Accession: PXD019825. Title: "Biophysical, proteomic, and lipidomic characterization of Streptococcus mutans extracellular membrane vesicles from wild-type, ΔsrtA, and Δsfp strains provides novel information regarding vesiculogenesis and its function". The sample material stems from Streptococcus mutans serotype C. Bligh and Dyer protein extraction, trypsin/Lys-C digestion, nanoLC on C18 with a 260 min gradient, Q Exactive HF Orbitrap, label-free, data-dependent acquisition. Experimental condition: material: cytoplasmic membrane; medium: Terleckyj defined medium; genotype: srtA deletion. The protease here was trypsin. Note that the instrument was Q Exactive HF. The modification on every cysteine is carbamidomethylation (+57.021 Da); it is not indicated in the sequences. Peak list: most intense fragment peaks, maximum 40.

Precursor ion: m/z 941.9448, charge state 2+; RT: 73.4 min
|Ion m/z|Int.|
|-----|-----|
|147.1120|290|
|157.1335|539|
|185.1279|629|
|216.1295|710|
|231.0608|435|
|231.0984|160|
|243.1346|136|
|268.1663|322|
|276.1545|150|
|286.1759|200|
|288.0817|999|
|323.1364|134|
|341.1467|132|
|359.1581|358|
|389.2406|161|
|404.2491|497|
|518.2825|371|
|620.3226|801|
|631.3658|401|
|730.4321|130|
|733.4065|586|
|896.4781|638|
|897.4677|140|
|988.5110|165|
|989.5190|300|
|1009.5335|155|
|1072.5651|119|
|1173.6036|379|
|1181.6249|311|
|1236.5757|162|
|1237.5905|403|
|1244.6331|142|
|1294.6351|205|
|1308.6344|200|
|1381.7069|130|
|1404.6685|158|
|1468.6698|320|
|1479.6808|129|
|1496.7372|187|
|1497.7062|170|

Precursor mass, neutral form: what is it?
1881.875 Da, i.e. (m/z − 1.00728) × 2.

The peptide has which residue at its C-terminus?
Lysine, K.

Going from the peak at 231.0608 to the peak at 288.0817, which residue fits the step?
They sit 57.0209 apart, and that matches glycine (G) (residue mass 57.0215).

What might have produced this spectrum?
DDGVDSNGNLYITDGSLK
Certainty: 90%

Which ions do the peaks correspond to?
147.1120: y1 +K | 404.2491: y4 +GSL | 620.3226: y6 +TD | 733.4065: y7 +I | 896.4781: y8 +Y | 231.0608: b2 +DD | 288.0817: b3 +G | 1479.6808: y14-NH3 | 359.1581: GVDS internal

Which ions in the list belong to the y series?
y1, y4, y6, y7 and y8.